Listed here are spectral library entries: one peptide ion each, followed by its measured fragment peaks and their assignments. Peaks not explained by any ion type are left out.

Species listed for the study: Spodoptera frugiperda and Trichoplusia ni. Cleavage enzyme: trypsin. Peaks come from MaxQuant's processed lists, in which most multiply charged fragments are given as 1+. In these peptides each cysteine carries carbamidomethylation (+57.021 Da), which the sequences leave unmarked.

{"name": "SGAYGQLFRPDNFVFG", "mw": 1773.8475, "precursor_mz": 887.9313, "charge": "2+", "x": [120.081,136.076,145.061,186.088,213.087,216.098,219.149,223.107,247.145,327.130,349.151,351.166,379.160,418.174,474.196,483.232,677.324,727.349,777.362,951.470,980.492,1098.537,1192.571,1211.615,1306.616,1396.705,1425.691,1453.690,1454.682,1524.759,1552.760], "height": [1.000,0.780,0.140,0.043,0.058,0.287,0.101,0.354,0.061,0.131,0.088,0.092,0.053,0.049,0.078,0.046,0.045,0.044,0.141,0.049,0.237,0.141,0.158,0.149,0.232,0.153,0.184,0.060,0.076,0.224,0.078], "label": ["imm F","imm Y","b2","int. GQ","int. PD","b3","int. FV-CO","y2","int. FV","int. PDN","int. YGQ","a4","b4","b5-H2O","int. PDNF","int. RPDN","b7","b13++","y7-H2O","y8","b9","y9","b11","y10","b12","y12","a13","b13","b13 M+1","a14","b14"]}
Posterior probability: 0.99